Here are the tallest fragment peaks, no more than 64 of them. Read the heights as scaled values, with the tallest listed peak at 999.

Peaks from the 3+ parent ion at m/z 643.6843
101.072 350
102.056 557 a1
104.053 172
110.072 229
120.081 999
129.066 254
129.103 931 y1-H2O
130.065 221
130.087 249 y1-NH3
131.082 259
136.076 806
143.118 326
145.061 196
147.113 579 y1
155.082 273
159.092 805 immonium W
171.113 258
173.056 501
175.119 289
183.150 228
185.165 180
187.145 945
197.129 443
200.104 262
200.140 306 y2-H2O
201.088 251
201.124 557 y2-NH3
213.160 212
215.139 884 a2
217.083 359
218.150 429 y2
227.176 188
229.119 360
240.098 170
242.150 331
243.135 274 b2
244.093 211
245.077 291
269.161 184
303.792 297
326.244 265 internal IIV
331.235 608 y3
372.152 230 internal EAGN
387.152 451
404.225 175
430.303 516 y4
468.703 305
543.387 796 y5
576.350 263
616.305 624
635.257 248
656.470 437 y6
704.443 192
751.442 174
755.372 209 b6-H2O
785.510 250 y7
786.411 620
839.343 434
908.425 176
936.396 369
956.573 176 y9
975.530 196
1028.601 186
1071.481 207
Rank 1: ELTKWDEAGNEIIVLAK
Estimated probability: 99%
Chemical formula: C87H141N21O28; Explained intensity: 38%; Backbone bonds with an ion: 9 of 16; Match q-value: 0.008; Neutral mass: 1928.031 Da

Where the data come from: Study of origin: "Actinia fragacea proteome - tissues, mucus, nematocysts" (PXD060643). Source organism: Actinia fragacea. Sample details: extract: SDT buffer protein extract, trypsin digest. Proteins were subjected to digestion with trypsin. Instrument: Q Exactive HF (fragmentation by HCD).